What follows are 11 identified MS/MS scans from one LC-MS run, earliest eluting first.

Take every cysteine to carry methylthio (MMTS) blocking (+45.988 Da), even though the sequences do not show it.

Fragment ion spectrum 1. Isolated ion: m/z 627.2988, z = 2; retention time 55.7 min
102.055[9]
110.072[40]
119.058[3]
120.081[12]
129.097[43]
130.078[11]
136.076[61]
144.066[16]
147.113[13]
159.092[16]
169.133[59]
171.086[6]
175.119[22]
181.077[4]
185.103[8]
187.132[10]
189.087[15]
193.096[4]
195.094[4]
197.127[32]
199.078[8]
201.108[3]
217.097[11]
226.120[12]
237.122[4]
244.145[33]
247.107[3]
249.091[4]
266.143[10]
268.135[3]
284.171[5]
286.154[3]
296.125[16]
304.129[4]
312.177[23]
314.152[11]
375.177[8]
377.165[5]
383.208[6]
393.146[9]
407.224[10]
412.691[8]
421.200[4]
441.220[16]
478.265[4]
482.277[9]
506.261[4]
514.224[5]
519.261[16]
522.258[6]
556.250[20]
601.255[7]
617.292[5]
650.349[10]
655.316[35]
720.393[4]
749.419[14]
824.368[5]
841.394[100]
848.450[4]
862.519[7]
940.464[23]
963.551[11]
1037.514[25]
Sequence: DTPVWVDEHR
Estimated probability: 99%
Share of listed intensity explained: 55%
Neutral mass: 1252.583 Da
Peak assignments: [(175.12, "y1"), (312.18, "y2"), (441.22, "y3"), (556.25, "y4"), (655.32, "y5"), (841.39, "y6"), (421.20, "y6++"), (940.46, "y7"), (1037.51, "y8"), (519.26, "y8++"), (824.37, "y6-NH3"), (412.69, "y6-NH3++"), (296.13, "b3-H2O"), (189.09, "a2"), (169.13, "int. PV-CO"), (197.13, "int. PV"), (286.15, "int. VW"), (383.21, "int. PVW"), (482.28, "int. PVWV"), (102.06, "Imm-E"), (110.07, "Imm-H"), (159.09, "Imm-W")]

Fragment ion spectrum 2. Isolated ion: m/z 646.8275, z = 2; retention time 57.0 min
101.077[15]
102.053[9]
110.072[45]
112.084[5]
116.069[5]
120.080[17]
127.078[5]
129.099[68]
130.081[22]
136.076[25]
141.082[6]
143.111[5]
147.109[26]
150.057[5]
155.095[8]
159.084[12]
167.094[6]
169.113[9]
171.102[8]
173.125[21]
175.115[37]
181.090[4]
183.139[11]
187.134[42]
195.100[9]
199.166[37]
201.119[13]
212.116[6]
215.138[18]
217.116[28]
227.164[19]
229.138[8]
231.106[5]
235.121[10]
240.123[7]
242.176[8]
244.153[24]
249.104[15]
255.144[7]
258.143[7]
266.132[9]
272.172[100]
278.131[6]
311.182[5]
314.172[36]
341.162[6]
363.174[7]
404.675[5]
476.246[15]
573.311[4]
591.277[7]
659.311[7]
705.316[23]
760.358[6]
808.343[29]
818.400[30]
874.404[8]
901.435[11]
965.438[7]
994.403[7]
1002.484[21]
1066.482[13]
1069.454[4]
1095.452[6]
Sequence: ILTM[Oxidation]LNDTAER
Estimated probability: 90%
Share of listed intensity explained: 12%
Neutral mass: 1291.640 Da
Peak assignments: [(476.25, "y4"), (591.28, "y5"), (705.32, "y6"), (818.40, "y7"), (965.44, "y8"), (1066.48, "y9"), (1002.48, "y9-CH4SO"), (901.44, "b8-NH3")]

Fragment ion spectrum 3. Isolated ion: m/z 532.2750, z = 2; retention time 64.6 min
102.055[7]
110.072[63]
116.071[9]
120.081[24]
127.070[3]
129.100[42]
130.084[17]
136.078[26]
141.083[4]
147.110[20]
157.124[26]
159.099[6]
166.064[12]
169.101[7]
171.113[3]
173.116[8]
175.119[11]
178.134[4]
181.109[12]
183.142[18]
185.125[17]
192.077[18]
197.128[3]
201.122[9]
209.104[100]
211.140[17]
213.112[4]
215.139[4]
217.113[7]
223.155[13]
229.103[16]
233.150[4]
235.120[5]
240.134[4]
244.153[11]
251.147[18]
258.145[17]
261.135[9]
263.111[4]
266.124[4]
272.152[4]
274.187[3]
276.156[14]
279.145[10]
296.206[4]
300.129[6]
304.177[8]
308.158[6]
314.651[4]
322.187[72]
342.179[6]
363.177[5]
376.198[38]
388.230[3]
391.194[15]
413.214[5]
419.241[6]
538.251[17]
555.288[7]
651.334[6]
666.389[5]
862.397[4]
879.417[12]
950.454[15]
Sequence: IANNIFDEK
Estimated probability: 99%
Share of listed intensity explained: 18%
Neutral mass: 1062.535 Da
Peak assignments: [(276.16, "y2"), (538.25, "y4"), (651.33, "y5"), (879.42, "y7"), (950.45, "y8"), (185.13, "b2"), (413.21, "b4"), (130.08, "y1-NH3"), (258.15, "y2-H2O"), (862.40, "y7-NH3"), (102.06, "Imm-E"), (120.08, "Imm-F")]

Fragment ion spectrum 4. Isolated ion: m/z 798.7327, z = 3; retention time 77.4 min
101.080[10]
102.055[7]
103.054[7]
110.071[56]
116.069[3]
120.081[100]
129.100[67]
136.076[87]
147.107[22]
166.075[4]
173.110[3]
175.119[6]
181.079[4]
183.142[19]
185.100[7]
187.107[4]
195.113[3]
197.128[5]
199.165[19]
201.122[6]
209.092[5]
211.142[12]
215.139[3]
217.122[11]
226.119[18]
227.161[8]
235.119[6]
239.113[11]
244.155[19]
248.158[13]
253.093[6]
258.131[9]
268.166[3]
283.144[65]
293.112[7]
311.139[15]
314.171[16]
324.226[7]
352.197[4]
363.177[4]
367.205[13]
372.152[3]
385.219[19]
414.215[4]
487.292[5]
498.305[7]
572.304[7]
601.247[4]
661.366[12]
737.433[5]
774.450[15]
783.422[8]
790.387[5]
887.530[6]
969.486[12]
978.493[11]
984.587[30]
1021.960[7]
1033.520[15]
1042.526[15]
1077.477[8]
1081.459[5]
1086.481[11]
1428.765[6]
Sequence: FYEQNFHDSNKPLLYLHTK
Estimated probability: 99%
Share of listed intensity explained: 62%
Neutral mass: 2393.176 Da
Peak assignments: [(248.16, "y2"), (385.22, "y3"), (498.31, "y4"), (661.37, "y5"), (774.45, "y6"), (887.53, "y7"), (984.59, "y8"), (1428.77, "y12"), (783.42, "y13++"), (1042.53, "y17++"), (311.14, "b2"), (116.07, "y2-NH3++"), (367.21, "y3-H2O"), (969.49, "y16-NH3++"), (1033.52, "y17-H2O++"), (283.14, "a2"), (211.14, "int. PL"), (239.11, "int. HT"), (253.09, "int. HD"), (293.11, "int. YE"), (324.23, "int. PLL"), (352.20, "int. LHT"), (372.15, "int. EQN"), (414.22, "int. YLH"), (487.29, "int. PLLY"), (737.43, "int. PLLYLH"), (102.06, "Imm-E"), (110.07, "Imm-H"), (120.08, "Imm-F"), (136.08, "Imm-Y")]

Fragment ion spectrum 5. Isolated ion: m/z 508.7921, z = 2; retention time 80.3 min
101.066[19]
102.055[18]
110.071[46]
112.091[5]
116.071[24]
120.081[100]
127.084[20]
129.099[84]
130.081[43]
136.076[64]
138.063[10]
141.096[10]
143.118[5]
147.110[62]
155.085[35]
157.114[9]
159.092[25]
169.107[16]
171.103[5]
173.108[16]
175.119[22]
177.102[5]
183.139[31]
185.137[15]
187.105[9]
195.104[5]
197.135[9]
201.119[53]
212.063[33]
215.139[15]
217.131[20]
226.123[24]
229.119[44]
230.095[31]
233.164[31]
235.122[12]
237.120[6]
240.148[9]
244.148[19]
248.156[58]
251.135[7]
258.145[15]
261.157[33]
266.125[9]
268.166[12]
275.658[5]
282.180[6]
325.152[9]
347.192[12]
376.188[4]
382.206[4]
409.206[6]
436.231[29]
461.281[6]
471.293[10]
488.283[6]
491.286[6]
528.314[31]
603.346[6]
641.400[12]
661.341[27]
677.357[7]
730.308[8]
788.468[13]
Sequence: VEFLGPINK
Estimated probability: 99%
Share of listed intensity explained: 25%
Neutral mass: 1015.570 Da
Peak assignments: [(147.11, "y1"), (261.16, "y2"), (471.29, "y4"), (528.31, "y5"), (641.40, "y6"), (788.47, "y7"), (229.12, "b2"), (376.19, "b3"), (268.17, "int. LGP"), (102.06, "Imm-E"), (120.08, "Imm-F")]

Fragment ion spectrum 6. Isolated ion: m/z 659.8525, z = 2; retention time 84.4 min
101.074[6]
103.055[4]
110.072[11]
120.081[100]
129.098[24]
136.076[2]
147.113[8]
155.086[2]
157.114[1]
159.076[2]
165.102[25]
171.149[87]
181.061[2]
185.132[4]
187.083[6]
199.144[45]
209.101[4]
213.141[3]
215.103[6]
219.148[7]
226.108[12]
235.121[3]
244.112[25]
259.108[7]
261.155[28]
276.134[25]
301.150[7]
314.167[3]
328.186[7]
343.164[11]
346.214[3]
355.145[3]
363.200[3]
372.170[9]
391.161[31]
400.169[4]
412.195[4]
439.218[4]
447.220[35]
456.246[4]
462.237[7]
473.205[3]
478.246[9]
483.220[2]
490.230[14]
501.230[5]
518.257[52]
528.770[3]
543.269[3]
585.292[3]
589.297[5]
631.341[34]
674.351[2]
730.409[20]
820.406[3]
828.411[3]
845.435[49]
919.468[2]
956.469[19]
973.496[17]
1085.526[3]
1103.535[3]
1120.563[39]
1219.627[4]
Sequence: VVFQDVIAGENK
Estimated probability: 99%
Share of listed intensity explained: 75%
Neutral mass: 1317.690 Da
Peak assignments: [(147.11, "y1"), (261.16, "y2"), (447.22, "y4"), (518.26, "y5"), (631.34, "y6"), (730.41, "y7"), (845.44, "y8"), (973.50, "y9"), (1120.56, "y10"), (1219.63, "y11"), (199.14, "b2"), (346.21, "b3"), (589.30, "b5"), (501.23, "y5-NH3"), (828.41, "y8-NH3"), (956.47, "y9-NH3"), (478.25, "y9-H2O++"), (1103.54, "y10-NH3"), (171.15, "a2"), (215.10, "int. DV"), (276.13, "int. FQ"), (328.19, "int. DVI"), (343.16, "int. QDV"), (391.16, "int. FQD"), (456.25, "int. QDVI"), (490.23, "int. VFQD"), (120.08, "Imm-F")]

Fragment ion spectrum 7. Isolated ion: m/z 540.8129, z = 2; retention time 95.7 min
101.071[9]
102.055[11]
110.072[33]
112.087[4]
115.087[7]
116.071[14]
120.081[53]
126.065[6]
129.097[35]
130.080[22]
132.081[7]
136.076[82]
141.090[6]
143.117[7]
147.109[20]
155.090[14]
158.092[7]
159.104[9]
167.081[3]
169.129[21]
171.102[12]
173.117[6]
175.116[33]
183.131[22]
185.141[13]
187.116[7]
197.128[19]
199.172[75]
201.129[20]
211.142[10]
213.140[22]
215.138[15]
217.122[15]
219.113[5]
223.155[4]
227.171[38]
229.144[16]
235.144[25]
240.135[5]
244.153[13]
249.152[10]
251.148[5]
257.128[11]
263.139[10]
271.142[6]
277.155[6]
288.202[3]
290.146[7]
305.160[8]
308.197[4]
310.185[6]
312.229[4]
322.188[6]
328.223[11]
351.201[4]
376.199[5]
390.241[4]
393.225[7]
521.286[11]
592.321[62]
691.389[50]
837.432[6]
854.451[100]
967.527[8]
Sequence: LLYVAQAFR
Estimated probability: 99%
Share of listed intensity explained: 50%
Neutral mass: 1079.611 Da
Peak assignments: [(175.12, "y1"), (322.19, "y2"), (393.23, "y3"), (521.29, "y4"), (592.32, "y5"), (691.39, "y6"), (854.45, "y7"), (967.53, "y8"), (227.17, "b2"), (390.24, "b3"), (158.09, "y1-NH3"), (305.16, "y2-NH3"), (376.20, "y3-NH3"), (837.43, "y7-NH3"), (219.11, "int. AF"), (235.14, "int. YV-CO"), (263.14, "int. YV"), (271.14, "int. AQA"), (277.16, "int. LY"), (101.07, "Imm-Q"), (112.09, "Imm-R-NH3"), (120.08, "Imm-F"), (136.08, "Imm-Y")]

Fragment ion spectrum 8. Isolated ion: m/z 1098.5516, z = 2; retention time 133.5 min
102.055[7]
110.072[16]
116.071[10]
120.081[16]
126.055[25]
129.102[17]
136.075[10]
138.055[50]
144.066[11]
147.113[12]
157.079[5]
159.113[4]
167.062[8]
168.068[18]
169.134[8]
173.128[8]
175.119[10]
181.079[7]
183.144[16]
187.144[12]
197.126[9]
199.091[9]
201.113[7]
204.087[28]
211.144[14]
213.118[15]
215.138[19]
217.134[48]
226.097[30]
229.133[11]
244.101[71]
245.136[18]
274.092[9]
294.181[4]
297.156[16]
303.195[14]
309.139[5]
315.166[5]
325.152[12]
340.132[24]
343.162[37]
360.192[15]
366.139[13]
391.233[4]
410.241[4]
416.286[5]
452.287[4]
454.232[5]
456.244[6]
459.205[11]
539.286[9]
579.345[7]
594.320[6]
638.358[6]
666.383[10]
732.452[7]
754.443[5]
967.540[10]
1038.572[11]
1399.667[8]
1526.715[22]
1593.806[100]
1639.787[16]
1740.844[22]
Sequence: ENVITLDDEEATSLSYLGVK
Estimated probability: 99%
Share of listed intensity explained: 22%
Neutral mass: 2195.089 Da
Peak assignments: [(147.11, "y1"), (416.29, "y4"), (579.35, "y5"), (666.38, "y6"), (967.54, "y9"), (1038.57, "y10"), (1526.72, "y14"), (1639.79, "y15"), (1740.84, "y16"), (343.16, "b3"), (456.24, "b4"), (129.10, "y1-H2O"), (325.15, "b3-H2O"), (539.29, "b5-H2O"), (102.06, "a1"), (315.17, "a3"), (136.08, "Imm-Y")]

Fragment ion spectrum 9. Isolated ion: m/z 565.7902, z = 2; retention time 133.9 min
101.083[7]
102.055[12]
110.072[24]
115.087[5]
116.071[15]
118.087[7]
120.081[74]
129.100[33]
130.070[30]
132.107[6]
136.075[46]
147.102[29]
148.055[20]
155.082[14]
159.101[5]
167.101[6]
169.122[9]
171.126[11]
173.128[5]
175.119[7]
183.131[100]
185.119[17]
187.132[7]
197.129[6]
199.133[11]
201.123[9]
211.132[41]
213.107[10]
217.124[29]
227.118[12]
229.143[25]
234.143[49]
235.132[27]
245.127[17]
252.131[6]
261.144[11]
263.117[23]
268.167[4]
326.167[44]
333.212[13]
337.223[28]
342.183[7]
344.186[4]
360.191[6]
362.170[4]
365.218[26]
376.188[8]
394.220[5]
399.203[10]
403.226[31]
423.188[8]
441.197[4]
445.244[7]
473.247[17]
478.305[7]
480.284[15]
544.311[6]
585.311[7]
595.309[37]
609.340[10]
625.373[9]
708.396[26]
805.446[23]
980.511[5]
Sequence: [Gln->pyro-Glu]-QVDPLDFVSK
Estimated probability: 99%
Share of listed intensity explained: 26%
Neutral mass: 1129.566 Da
Peak assignments: [(234.14, "y2"), (333.21, "y3"), (480.28, "y4"), (595.31, "y5"), (708.40, "y6"), (805.45, "y7"), (403.23, "y7++"), (423.19, "b4"), (394.22, "y7-H2O++"), (362.17, "int. DFV"), (376.19, "int. LDF"), (441.20, "int. DPLD"), (120.08, "Imm-F")]

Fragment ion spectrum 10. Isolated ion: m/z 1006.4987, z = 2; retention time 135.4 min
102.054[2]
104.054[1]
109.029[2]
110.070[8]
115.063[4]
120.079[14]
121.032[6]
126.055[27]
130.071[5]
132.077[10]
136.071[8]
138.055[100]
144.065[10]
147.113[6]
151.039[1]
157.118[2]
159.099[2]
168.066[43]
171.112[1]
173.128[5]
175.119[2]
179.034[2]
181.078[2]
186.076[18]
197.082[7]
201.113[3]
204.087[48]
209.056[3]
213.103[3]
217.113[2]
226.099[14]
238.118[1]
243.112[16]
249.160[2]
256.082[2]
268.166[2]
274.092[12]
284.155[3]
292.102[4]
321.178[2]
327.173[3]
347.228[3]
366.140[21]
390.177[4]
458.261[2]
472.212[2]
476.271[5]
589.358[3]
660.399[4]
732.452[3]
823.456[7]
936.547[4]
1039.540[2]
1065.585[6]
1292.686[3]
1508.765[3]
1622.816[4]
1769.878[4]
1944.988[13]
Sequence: NQFNTDNLEIYAIESIK
Estimated probability: 99%
Share of listed intensity explained: 18%
Neutral mass: 2010.983 Da
Peak assignments: [(147.11, "y1"), (347.23, "y3"), (476.27, "y4"), (589.36, "y5"), (660.40, "y6"), (823.46, "y7"), (936.55, "y8"), (1065.59, "y9"), (1292.69, "y11"), (1508.77, "y13"), (1622.82, "y14"), (1769.88, "y15"), (243.11, "b2"), (390.18, "b3"), (458.26, "y4-H2O"), (102.05, "Imm-E"), (120.08, "Imm-F")]

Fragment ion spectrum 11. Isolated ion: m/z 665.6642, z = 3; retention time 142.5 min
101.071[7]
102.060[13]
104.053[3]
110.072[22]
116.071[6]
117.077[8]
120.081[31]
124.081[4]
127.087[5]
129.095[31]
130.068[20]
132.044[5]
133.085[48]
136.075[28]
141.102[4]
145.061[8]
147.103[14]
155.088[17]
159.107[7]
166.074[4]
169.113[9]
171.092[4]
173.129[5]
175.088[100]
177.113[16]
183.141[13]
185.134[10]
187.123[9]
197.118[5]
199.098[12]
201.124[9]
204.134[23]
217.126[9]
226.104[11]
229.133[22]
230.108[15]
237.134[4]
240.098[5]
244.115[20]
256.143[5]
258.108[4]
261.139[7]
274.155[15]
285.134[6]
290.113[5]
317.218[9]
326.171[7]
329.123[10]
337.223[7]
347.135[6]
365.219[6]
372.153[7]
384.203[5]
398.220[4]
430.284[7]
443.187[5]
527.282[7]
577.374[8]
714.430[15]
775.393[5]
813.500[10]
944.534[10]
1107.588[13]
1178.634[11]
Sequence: GSW[Oxidation]VNEQAYMVHFLLGK
Estimated probability: 99%
Share of listed intensity explained: 31%
Neutral mass: 1993.971 Da
Peak assignments: [(204.13, "y2"), (317.22, "y3"), (577.37, "y5"), (714.43, "y6"), (813.50, "y7"), (944.53, "y8"), (1107.59, "y9"), (1178.63, "y10"), (775.39, "y13++"), (145.06, "b2"), (347.14, "b3"), (329.12, "b3-H2O"), (372.15, "int. NEQ"), (384.20, "int. VHF"), (398.22, "int. HFL"), (443.19, "int. NEQA"), (101.07, "Imm-Q"), (104.05, "Imm-M"), (110.07, "Imm-H"), (120.08, "Imm-F"), (136.08, "Imm-Y")]

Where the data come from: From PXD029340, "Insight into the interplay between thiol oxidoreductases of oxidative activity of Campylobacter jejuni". The sample originates from Campylobacter jejuni subsp. jejuni 81116. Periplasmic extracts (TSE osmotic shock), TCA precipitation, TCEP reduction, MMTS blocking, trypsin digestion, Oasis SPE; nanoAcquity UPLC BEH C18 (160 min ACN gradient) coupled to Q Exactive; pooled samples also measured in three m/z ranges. Proteolysis was carried out with trypsin. Tandem mass spectra were obtained on Q Exactive.